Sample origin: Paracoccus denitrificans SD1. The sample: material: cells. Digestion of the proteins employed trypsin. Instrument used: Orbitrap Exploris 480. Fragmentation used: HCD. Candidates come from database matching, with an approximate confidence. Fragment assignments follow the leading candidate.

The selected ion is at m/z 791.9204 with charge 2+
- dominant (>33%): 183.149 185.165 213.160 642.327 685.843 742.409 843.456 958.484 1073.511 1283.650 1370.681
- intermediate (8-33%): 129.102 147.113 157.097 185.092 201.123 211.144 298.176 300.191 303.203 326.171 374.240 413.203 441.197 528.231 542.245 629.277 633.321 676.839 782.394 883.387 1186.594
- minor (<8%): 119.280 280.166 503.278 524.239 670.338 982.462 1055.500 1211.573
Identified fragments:
642.327,y13++
742.409,y8
1073.511,y11
185.165,a2
685.843,y14++
213.160,b2
183.149,int(PI-CO)
1283.650,y13
1370.681,y14
958.484,y10
843.456,y9
1186.594,y12
185.092,int(SP)
129.102,y1-H2O
300.191,b3
211.144,int(PI)
326.171,int(PID)
413.203,int(SPID)
374.240,y4
157.097,int(GV)
298.176,int(ISP)
441.197,int(PIDD)
676.839,y14-H2O++
147.113,y1
542.245,int(PIDDT)
633.321,y13-H2O++
201.123,int(IS)
303.203,y3
503.278,y5
280.166,int(ISP-H2O)
1055.500,y11-H2O
Top hit: VISPIDDTPAAEAGVK
Reliability: firm
Could also be: none in contention
Mods: none
Molecular formula: C69H115N17O25
Calculated mass: 1581.8250 Da
Cleavages seen: 11 of 15
Organism: Paracoccus denitrificans
Observed mass: 1581.826 Da